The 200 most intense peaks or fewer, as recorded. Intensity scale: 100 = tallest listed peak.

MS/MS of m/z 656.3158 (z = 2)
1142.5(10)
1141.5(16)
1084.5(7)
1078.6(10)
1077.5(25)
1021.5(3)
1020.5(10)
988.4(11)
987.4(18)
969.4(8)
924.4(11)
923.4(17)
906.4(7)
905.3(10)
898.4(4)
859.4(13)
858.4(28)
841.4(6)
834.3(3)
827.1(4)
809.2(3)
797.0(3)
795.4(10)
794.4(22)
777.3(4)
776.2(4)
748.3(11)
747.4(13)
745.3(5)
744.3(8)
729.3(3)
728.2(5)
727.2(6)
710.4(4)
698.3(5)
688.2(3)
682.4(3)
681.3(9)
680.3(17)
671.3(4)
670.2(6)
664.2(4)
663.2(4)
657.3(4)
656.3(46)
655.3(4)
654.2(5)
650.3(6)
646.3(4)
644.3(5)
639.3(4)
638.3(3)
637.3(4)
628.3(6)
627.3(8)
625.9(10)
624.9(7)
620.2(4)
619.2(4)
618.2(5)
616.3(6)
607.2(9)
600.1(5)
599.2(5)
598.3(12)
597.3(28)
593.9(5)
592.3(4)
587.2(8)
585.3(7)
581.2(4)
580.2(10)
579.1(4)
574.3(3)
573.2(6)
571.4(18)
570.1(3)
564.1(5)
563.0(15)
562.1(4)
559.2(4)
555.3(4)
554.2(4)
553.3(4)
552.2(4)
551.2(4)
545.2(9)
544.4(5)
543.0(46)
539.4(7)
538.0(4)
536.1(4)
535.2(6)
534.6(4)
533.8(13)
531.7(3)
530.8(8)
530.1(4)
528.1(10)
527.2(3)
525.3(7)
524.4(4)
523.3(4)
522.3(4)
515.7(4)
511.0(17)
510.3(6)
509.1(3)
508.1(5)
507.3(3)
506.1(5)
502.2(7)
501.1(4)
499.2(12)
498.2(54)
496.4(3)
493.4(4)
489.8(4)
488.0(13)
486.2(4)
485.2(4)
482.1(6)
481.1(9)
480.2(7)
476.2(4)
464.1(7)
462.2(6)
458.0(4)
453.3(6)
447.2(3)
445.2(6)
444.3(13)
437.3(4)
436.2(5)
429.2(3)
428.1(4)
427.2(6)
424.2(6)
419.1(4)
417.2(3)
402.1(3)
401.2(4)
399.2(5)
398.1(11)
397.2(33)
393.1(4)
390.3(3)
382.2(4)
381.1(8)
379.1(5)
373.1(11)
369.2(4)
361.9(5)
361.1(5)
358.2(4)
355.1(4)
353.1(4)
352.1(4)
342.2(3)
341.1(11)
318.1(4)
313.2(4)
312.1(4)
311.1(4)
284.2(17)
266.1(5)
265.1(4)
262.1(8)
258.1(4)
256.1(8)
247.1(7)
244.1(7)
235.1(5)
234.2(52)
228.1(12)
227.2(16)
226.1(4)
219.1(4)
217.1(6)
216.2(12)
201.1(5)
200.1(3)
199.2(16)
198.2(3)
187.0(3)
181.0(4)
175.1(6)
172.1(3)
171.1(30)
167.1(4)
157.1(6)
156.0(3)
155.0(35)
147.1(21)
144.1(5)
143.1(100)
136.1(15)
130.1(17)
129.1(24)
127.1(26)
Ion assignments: 147.1 y1 +K, 234.2 y2 +S, 397.2 y3 +Y, 498.2 y4 +T, 597.3 y5 +V, 744.3 y6 +M[Oxidation], 858.4 y7 +N, 987.4 y8 +E, 1084.5 y9 +P, 543.0 y9++, 1141.5 y10 +G, 571.4 y10++, 171.1 b2 +AV, 228.1 b3 +G, 129.1 y1-H2O, 216.2 y2-H2O, 969.4 y8-H2O, 551.2 b6-NH3, 698.3 b7-NH3, 898.4 b9-NH3, 143.1 a2, 136.1 immonium Y, 398.1 y3 isotope, 499.2 y4 isotope, 598.3 y5 isotope, 859.4 y7 isotope, 988.4 y8 isotope, 1142.5 y10 isotope
First choice: AVGPENM[Oxidation]VTYSK
P(correct): 0.99
Alternatives: none
PTMs: oxidation on M7
Molecular formula: C56H90N14O20S
Precursor error: -0.5 ppm
Intensity explained: 35%
Cleavages seen: 10 of 11
Source protein: OX-2 membrane glycoprotein (Cd200, P04218)
Precursor neutral mass: 1310.617 Da
Order not shown by the fragments: A1-V2

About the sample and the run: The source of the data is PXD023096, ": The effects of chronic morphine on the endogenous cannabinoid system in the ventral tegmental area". The biological source of the sample is Rattus norvegicus. The experiment used Orbitrap Fusion Lumos as its mass spectrometer. Fragment m/z values are accurate only to about 0.5.